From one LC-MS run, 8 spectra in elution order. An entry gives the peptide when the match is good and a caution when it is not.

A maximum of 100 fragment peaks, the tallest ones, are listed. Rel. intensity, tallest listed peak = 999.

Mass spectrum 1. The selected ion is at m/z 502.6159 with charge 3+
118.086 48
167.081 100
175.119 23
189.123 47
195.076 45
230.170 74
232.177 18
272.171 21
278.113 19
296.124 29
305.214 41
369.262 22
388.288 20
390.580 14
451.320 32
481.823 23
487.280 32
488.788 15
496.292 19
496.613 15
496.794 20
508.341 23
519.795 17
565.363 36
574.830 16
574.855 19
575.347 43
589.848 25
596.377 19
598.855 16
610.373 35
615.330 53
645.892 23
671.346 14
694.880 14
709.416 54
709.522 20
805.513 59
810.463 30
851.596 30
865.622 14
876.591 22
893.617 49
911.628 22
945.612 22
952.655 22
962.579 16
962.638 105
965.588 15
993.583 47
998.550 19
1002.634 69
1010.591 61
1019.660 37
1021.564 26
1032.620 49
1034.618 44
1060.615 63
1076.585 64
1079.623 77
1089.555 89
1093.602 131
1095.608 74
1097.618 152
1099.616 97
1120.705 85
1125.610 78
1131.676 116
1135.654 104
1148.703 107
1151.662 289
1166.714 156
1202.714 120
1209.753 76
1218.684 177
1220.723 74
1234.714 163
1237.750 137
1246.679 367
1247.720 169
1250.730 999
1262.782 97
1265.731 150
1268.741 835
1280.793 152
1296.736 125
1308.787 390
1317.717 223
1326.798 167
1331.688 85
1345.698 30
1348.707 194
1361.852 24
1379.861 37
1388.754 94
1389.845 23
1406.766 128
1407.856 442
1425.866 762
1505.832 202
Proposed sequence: (tmtpro)-K(tmtpro)RS(ph)GEAAV
Estimated confidence: confident
Annotated peaks:
y1: 118.086
y2: 189.123
cleaved tag: 305.214
b1^2: 369.262
b3-98^2: 481.823
precursor-18^3: 496.613
b5-98^2: 574.855
b6-98^2: 610.373
b5-17^2: 615.330
b7-98^2: 645.892
y7-98: 671.346
b7^2: 694.880
a1: 709.522
a2: 865.622
b2-17: 876.591
b2: 893.617
b3-98: 962.638
b4-98: 1019.660
a3: 1032.620
b3: 1060.615
b4-18: 1099.616
b5-98: 1148.703
a5: 1218.684
b5: 1246.679
b6: 1317.717
b7: 1388.754
precursor: 1505.832

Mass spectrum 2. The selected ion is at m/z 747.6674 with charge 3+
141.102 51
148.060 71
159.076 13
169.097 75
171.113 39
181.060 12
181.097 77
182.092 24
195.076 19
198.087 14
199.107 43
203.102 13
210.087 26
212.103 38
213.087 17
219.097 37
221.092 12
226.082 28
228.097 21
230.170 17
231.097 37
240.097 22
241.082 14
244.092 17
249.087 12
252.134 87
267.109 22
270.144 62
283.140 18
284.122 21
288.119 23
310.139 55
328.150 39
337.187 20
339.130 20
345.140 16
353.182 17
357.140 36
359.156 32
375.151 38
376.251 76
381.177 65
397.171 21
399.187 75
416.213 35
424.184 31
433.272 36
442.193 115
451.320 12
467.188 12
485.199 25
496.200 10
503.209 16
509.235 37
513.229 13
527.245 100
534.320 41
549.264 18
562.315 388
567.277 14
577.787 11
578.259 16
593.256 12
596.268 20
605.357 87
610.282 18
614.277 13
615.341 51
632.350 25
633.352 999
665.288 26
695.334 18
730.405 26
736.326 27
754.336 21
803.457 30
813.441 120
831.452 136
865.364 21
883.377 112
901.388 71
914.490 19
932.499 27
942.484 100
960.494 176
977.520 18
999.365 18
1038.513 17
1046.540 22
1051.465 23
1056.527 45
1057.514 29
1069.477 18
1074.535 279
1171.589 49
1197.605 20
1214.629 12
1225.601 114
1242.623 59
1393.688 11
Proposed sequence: (tmtpro)-AGEAPTENPAPATEQSS(ph)AE
Estimated confidence: tentative
Also possible: (tmtpro)-AGEAPTENPAPATEQS(ph)SAE (doubtful); (tmtpro)-AGEAPTENPAPAT(ph)EQSSAE (doubtful)
Annotated peaks, taking the likeliest candidate:
internal AP-28: 141.102
y1: 148.060
internal AP: 169.097
internal PT-28: 171.113
internal PT-18: 181.097
internal PT: 199.107
internal TE-28: 203.102
internal NP: 212.103
internal TE-18: 213.087
y2: 219.097
internal EN-18: 226.082
internal TE: 231.097
internal EN: 244.092
internal APT-18: 252.134
internal APT: 270.144
internal NPA: 283.140
y3-98: 288.119
internal PTE-18: 310.139
internal PTE: 328.150
internal PAPA: 337.187
internal TEN: 345.140
internal TEQ: 359.156
y4-98: 375.151
b1: 376.251
internal EAPT: 399.187
b2: 433.272
internal PTEN: 442.193
y5-98: 503.209
internal PATEQ: 527.245
a3: 534.320
b3: 562.315
internal PAPATE: 567.277
a4: 605.357
internal PTENPA: 610.282
internal PATEQS: 614.277
b4-18: 615.341
b4: 633.352
b5: 730.405
a6: 803.457
b6-18: 813.441
b6: 831.452
y9-98: 901.388
a7: 932.499
b7-18: 942.484
b7: 960.494
y9: 999.365
a8: 1046.540
b8-18: 1056.527
b8-17: 1057.514
y11-98: 1069.477
b8: 1074.535
b9: 1171.589
a10: 1214.629
b10-17: 1225.601
b10: 1242.623
b12-17: 1393.688

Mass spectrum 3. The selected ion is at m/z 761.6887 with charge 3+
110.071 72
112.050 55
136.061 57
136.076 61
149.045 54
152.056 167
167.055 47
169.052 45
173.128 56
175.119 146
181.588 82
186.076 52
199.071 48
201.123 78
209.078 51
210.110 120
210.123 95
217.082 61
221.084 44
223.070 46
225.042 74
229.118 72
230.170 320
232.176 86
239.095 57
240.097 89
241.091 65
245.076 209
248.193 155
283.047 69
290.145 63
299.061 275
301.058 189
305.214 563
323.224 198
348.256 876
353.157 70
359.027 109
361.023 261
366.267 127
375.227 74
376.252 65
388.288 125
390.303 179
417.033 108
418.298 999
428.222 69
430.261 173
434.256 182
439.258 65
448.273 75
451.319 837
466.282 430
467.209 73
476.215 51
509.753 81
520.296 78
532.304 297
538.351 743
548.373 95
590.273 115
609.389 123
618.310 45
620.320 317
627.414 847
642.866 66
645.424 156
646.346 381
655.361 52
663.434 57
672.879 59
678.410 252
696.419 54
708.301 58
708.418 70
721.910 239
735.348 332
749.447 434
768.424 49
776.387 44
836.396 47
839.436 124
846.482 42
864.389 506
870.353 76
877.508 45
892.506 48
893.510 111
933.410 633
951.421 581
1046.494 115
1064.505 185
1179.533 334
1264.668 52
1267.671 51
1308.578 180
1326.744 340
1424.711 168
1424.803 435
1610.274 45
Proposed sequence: (tmtpro)-EADDESLDEQAS(ph)ASK(tmtpro)
Estimated confidence: confident
Annotated peaks:
cleaved tag: 305.214
y5-98^2: 375.227
b1: 434.256
y6-98^2: 439.258
y1: 451.319
y2: 538.351
y3: 609.389
b3: 620.320
y4-98: 678.410
b4: 735.348
y5-98: 749.447
y4: 776.387
a5: 836.396
b5: 864.389
y6-98: 877.508
b6-18: 933.410
b6: 951.421
b7-18: 1046.494
b7: 1064.505
b8: 1179.533
b9: 1308.578

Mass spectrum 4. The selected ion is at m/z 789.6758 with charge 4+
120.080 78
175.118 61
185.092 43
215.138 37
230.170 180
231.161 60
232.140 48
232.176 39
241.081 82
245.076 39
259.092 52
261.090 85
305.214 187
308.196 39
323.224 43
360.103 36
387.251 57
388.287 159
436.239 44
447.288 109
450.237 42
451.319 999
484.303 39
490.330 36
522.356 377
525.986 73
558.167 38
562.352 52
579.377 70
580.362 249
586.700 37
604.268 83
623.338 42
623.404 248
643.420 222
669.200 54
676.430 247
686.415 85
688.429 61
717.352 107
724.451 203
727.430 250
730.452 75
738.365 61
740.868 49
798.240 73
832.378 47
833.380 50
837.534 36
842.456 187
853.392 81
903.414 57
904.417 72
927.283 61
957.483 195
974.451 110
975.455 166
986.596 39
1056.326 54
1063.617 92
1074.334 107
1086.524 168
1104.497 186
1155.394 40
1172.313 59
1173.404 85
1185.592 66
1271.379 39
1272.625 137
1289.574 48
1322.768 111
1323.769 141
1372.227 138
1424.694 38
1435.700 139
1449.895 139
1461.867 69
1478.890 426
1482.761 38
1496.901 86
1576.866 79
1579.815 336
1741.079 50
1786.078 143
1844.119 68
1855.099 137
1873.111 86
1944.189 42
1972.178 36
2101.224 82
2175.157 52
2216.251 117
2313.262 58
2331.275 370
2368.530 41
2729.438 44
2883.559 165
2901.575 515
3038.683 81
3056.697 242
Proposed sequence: (tmtpro)-RLSS(ph)ASTGK(tmtpro)PPLSVEDDFEK(tmtpro)
Estimated confidence: tentative
Also possible: (tmtpro)-RLS(ph)SASTGK(tmtpro)PPLSVEDDFEK(tmtpro) (doubtful); (tmtpro)-RLSSAS(ph)TGK(tmtpro)PPLSVEDDFEK(tmtpro) (doubtful); (tmtpro)-RLSSAST(ph)GK(tmtpro)PPLSVEDDFEK(tmtpro) (doubtful)
Annotated peaks, taking the likeliest candidate:
Imm-F: 120.080
b1^2: 231.161
cleaved tag: 305.214
internal PPL: 308.196
internal EDD: 360.103
b5^2: 450.237
y1: 451.319
y2-18: 562.352
y2: 580.362
internal PPLSVE: 623.338
b3-18: 643.420
internal TGK(tmtpro)P: 688.429
y3: 727.430
b4-98: 730.452
y4: 842.456
y5: 957.483
b14-98^2: 986.596
y6: 1086.524
y7: 1185.592
y8: 1272.625
b9-98: 1478.890
y10: 1482.761
b9: 1576.866
y11: 1579.815
b12-98: 1786.078
b13-98: 1873.111
b14-98: 1972.178
b15-98: 2101.224
b16-98: 2216.251
b17-98: 2331.275

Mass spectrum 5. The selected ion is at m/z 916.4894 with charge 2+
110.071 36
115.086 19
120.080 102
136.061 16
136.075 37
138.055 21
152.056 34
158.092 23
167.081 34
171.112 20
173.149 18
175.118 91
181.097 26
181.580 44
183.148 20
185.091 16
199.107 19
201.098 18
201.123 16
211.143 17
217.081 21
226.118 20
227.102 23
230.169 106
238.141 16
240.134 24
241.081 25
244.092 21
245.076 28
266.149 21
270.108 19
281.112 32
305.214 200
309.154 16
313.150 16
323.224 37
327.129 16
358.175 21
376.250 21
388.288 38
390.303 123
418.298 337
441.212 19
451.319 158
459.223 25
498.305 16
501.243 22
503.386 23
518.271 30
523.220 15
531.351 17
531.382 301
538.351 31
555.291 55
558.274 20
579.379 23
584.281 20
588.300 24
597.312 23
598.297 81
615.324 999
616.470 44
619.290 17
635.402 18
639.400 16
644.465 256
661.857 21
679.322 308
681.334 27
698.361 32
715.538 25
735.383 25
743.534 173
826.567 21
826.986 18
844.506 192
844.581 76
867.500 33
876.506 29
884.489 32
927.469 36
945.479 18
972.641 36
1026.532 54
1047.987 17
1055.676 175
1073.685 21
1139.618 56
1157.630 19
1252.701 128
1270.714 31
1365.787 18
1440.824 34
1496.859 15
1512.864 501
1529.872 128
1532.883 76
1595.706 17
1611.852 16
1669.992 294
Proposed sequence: (tmtpro)-ILIVTQT(ph)PPYM(ox)R
Estimated confidence: confident
Annotated peaks:
Imm-Y: 136.075
y1-17: 158.092
y1: 175.118
cleaved tag: 305.214
internal PPY: 358.175
a1: 390.303
b1: 418.298
a2: 503.386
y4-64: 518.271
b2: 531.382
y5-64: 615.324
a3: 616.470
b3: 644.465
y5: 679.322
a4: 715.538
b4: 743.534
b5-18: 826.567
b5: 844.581
precursor-98^2: 867.500
precursor-64^2: 884.489
b6: 972.641
b7-98: 1055.676

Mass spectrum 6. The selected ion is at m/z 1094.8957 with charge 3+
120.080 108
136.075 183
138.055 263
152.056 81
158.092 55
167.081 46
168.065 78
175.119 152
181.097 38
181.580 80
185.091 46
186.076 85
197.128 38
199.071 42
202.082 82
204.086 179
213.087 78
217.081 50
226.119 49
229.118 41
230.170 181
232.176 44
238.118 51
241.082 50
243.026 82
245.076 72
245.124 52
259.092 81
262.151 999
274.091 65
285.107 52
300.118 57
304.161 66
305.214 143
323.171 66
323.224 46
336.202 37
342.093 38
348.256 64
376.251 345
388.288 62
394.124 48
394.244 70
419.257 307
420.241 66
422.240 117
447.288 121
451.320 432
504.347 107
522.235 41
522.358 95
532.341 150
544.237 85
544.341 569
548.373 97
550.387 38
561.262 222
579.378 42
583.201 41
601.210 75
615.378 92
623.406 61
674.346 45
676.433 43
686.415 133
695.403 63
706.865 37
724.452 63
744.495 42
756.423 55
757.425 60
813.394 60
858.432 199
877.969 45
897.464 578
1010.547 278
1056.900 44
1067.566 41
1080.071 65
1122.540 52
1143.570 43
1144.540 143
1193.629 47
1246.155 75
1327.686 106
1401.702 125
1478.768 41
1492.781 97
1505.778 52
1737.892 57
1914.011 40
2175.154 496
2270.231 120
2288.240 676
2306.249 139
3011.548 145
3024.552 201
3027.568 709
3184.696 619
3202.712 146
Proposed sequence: (tmtpro)-NIYSDIPPQVPVRPIS(ph)YTPSIPSDSR
Estimated confidence: fairly confident
Also possible: (tmtpro)-NIYSDIPPQVPVRPISYT(ph)PSIPSDSR (doubtful)
Annotated peaks, taking the likeliest candidate:
Imm-Y: 136.075
y1-17: 158.092
y1: 175.119
y2-17: 245.124
y2: 262.151
internal PSD: 300.118
cleaved tag: 305.214
internal PPQ: 323.171
b1: 419.257
internal PPQV: 422.240
a2: 504.347
b2: 532.341
y5-17: 544.237
y5: 561.262
y6: 674.346
b3: 695.403
y8: 858.432
b5: 897.464
b6: 1010.547
y10: 1122.540
y13-98: 1401.702
y20-98: 2175.154
y21-98: 2288.240

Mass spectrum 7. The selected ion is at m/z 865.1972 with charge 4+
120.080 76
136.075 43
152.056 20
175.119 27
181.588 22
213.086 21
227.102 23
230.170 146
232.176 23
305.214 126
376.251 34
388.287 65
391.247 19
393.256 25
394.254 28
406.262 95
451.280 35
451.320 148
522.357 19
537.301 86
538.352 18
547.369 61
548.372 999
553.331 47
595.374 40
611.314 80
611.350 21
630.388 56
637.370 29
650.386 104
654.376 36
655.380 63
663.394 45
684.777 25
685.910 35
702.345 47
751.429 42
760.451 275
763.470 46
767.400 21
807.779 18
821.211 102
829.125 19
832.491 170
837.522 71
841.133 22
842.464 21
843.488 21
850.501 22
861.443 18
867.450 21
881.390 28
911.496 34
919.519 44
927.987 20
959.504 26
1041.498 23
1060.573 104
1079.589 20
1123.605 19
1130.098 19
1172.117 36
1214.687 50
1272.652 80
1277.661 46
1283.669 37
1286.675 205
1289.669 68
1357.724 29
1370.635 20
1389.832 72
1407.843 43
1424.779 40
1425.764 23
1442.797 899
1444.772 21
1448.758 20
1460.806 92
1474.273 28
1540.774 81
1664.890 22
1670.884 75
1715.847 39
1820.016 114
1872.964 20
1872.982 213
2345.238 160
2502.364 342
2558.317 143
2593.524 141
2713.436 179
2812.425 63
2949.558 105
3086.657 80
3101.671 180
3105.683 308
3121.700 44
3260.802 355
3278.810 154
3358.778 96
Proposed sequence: (tmtpro)-TMIIS(ph)PERLDPFADGGK(tmtpro)T(ph)PDPK(tmtpro)
Estimated confidence: confident
Annotated peaks:
Imm-F: 120.080
internal DP: 213.086
internal PE: 227.102
cleaved tag: 305.214
b1: 406.262
y1: 451.320
b2: 537.301
y2: 548.372
internal PERLD: 611.314
b3: 650.386
y3: 663.394
y4: 760.451
b4: 763.470
b5-98: 832.491
y5-98: 843.488
y12^2: 959.504
b8-98: 1214.687
y8-98: 1389.832
b10-98: 1442.797
b10: 1540.774
y12-98: 1820.016
b14-98: 1872.982
b20-98: 2812.425

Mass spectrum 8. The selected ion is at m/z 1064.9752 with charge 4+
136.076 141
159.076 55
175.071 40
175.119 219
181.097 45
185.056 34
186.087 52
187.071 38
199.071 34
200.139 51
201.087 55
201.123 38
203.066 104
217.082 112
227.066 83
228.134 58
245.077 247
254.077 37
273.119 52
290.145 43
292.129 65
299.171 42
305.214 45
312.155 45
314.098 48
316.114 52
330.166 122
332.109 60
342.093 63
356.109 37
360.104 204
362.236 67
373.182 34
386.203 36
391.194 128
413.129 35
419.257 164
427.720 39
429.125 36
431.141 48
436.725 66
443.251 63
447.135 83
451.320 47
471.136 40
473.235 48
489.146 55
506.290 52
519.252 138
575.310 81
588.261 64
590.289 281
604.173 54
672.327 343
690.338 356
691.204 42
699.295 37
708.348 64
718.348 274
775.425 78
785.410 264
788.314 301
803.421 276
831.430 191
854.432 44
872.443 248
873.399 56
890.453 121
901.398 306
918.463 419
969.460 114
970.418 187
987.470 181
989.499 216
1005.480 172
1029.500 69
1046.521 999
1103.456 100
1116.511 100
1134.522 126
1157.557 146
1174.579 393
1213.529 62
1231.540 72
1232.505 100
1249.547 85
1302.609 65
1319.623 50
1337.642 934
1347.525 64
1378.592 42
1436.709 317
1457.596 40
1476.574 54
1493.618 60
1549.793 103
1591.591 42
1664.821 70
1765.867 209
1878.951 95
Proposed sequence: (tmtpro)-GGSS(ph)DLSDEDEDAEDSSANIITDLVYQGASLQAQTDR
Estimated confidence: fairly confident
Annotated peaks:
Imm-Y: 136.076
internal SA: 159.076
internal SS: 175.071
y1: 175.119
internal SD-18: 185.056
internal AN: 186.087
internal DA: 187.071
internal TD-18: 199.071
internal NI-28: 200.139
internal AE: 201.087
internal LS: 201.123
internal SD: 203.066
internal TD: 217.082
internal DE-18: 227.066
internal NI: 228.134
internal DE: 245.077
y2-17: 273.119
y2: 290.145
internal YQ: 292.129
internal ANI: 299.171
cleaved tag: 305.214
internal ITD-18: 312.155
internal SDE-18: 314.098
internal EDA: 316.114
internal ITD: 330.166
internal SDE: 332.109
internal DED-18: 342.093
internal DED: 360.104
b1: 362.236
y3-18: 373.182
internal SANI: 386.203
y3: 391.194
b2: 419.257
internal DEDA: 431.141
internal IITD: 443.251
internal SDED: 447.135
internal DEDE: 489.146
b3: 506.290
y4: 519.252
b4-98: 575.310
y5: 590.289
b5-98: 690.338
y6: 718.348
b5: 788.314
b6-98: 803.421
y7: 831.430
a6: 873.399
b7-98: 890.453
b6: 901.398
y8: 918.463
b7-18: 970.418
y9: 989.499
b8-98: 1005.480
y10-17: 1029.500
y10: 1046.521
b8: 1103.456
b9-98: 1134.522
y11-17: 1157.557
y11: 1174.579
b9: 1232.505
b10-98: 1249.547
y12-18: 1319.623
y12: 1337.642
b10: 1347.525
b11-98: 1378.592
y13: 1436.709
b11: 1476.574
b12-98: 1493.618
y14: 1549.793
b12: 1591.591
y15: 1664.821
y16: 1765.867
y17: 1878.951

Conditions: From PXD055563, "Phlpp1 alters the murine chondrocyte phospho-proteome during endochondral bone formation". Sampled organism(s): Mus musculus. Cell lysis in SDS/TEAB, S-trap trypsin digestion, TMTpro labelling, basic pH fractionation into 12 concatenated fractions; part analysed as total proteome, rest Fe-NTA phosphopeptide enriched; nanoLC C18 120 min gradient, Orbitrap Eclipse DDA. Recorded for this sample: material: chondrocytes; extract: phosphopeptide enriched (Fe-NTA); fraction: 12. The sample was digested using trypsin.